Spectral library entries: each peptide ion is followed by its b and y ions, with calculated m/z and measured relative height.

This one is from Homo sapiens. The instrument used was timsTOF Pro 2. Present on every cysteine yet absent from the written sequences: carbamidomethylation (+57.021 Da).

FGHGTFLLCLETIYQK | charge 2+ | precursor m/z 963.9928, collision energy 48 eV
	438.235=999 y3
	1054.524=826 y8
	647.294=807 b6
	652.366=672 y5
	760.378=653 b7
	1033.492=586 b9
	399.178=577 b4
	781.409=577 y6
	342.156=471 b3
	1280.692=461 y10
	894.493=442 y7
	1146.576=442 b10
	1167.608=423 y9
	1585.829=384 y13
	873.462=375 b8
	551.319=221 y4
	1275.619=192 b11

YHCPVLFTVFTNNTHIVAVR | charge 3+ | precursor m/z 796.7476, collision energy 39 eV
	461.160=999 b3
	809.939=744 y14²⁺
	736.404=705 y13²⁺
	964.541=685 y17²⁺
	444.293=679 y4
	557.377=659 y5
	847.903=620 b14²⁺
	1124.617=600 y10
	1471.802=600 y13
	632.813=594 b10²⁺
	657.281=568 b5
	917.434=529 b7
	1107.562=529 b19²⁺
	1018.482=503 b8
	559.279=490 b9²⁺
	455.267=470 y8²⁺
	1044.557=470 y18²⁺
	1022.509=457 b17²⁺
	345.224=450 y3
	512.288=450 y9²⁺
	694.436=450 y6
	909.526=411 y8
	916.015=385 y16²⁺
	274.187=359 y2
	797.380=327 b13²⁺
	683.337=313 b11²⁺
	1117.550=274 b9
	1271.686=274 y11
	795.484=248 y7
	770.365=235 b6
	1023.569=170 y9
	301.130=150 b2

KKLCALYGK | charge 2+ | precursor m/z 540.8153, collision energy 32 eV
	877.496=999 b7
	711.349=657 y6
	601.349=614 b5
	204.134=557 y2
	824.433=549 y7
	551.319=542 y5
	714.433=421 b6
	367.198=378 y3
	480.282=235 y4
	952.528=185 y8

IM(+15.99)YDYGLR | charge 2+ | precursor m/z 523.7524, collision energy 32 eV
	786.378=999 y6
	623.315=450 y5
	508.288=427 y4
	539.217=145 b4
	424.190=110 b3
	261.127=68 b2
	933.413=60 y7
	872.386=45 b7

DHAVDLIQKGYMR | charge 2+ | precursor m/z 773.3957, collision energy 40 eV
	1123.593=999 y9
	764.394=860 b7
	526.244=817 y4
	324.130=773 b3
	654.339=700 y5
	1020.547=576 b9
	1222.661=561 y10
	253.093=532 b2
	423.199=518 b4
	782.398=474 y6
	1077.569=467 b10
	1008.566=387 y8
	1293.698=372 y11
	892.452=357 b8
	651.310=335 b6
	538.226=306 b5
	895.482=219 y7

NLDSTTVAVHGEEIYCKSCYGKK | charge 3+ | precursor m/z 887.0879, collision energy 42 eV
	879.901=999 y14²⁺
	632.289=840 b6
	1014.487=833 y17²⁺
	1216.565=796 y21²⁺
	1159.051=760 y20²⁺
	531.241=731 b5
	1065.011=724 y18²⁺
	929.435=688 y15²⁺
	343.161=680 b3
	597.276=615 y9²⁺
	811.371=615 y13²⁺
	228.134=558 b2
	964.953=558 y16²⁺
	731.357=543 b7
	1115.535=536 y19²⁺
	718.339=514 y11²⁺
	1193.544=500 y9
	1038.521=485 b10
	802.394=456 b8
	870.450=369 y7
	1306.628=224 y10
	430.193=138 b4
	1030.481=80 y8

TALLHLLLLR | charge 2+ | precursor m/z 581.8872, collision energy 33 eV
	514.371=999 y4
	764.514=883 y6
	627.455=690 y5
	877.598=640 y7
	1061.719=520 y9
	990.682=413 y8
	401.287=370 y3
	399.260=328 b4
	288.203=320 y2
	649.403=316 b6
	286.176=305 b3
	988.655=235 b9
	762.487=189 b7
	875.571=177 b8
	536.319=120 b5

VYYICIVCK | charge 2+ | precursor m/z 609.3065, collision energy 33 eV
	307.143=999 y2
	426.202=926 b3
	539.286=926 b4
	792.411=853 y6
	955.474=552 y7
	679.327=541 y5

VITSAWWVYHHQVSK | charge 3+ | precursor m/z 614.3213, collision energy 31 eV
	814.902=999 y13²⁺
	592.304=886 y9²⁺
	764.378=367 y12²⁺
	461.272=301 y4
	997.521=301 y8
	720.862=298 y11²⁺
	333.213=275 y3
	898.453=268 y7
	685.344=265 y10²⁺
	871.444=248 y14²⁺
	735.390=225 y6
	598.331=218 y5
	1183.601=195 y9
	1440.717=179 y11
	1369.680=129 y10

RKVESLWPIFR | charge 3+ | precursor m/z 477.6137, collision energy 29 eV
	384.272=999 b3
	718.404=954 y5
	600.346=779 b5
	450.259=620 b7²⁺
	435.271=590 y3
	899.510=538 b7
	532.324=522 y4
	713.430=431 b6

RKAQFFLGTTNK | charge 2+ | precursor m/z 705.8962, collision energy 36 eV
	948.541=999 b8
	1150.637=901 b10
	891.520=893 b7
	780.425=729 y7
	484.299=704 b4
	463.251=631 y4
	633.357=622 y6
	778.436=565 b6
	1049.589=426 b9
	520.273=369 y5
	362.203=270 y3
	1126.589=180 y10
	1264.680=172 b11
	261.156=82 y2

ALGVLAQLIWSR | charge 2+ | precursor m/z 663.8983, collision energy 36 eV
	873.494=999 y7
	986.578=841 y8
	802.457=532 y6
	674.398=456 y5
	561.314=327 y4
	448.230=323 y3
	1142.668=269 y10
	1085.647=162 y9
	341.218=140 b4
	653.398=130 b7
	454.302=130 b5
	766.482=117 b8
	242.150=86 b3
	525.340=78 b6
	879.566=65 b9
	262.151=62 y2
	1255.752=43 y11
	1065.646=42 b10
	1152.678=21 b11

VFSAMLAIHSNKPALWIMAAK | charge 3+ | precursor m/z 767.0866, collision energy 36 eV
	500.786=999 y9²⁺
	1027.058=924 y19²⁺
	832.475=883 y7
	650.348=829 b12²⁺
	948.023=761 y17²⁺
	983.542=720 y18²⁺
	1100.592=619 y20²⁺
	790.443=612 y14²⁺
	334.176=591 b3
	420.228=578 y4
	733.900=550 y13²⁺
	247.144=544 b2
	734.392=544 b14²⁺
	649.338=537 b6
	1000.565=530 y9
	825.961=523 y15²⁺
	882.503=476 y16²⁺
	719.391=455 y6
	1242.703=442 y11
	970.518=353 b9
	903.512=333 y8
	1171.593=292 b11
	1329.735=211 y12
	1128.660=136 y10
	536.254=129 b5

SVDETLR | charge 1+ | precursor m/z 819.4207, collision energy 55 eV
	518.293=999 y4
	645.309=933 b6
	389.251=856 y3
	633.320=801 y5
	431.177=593 b4
	532.225=527 b5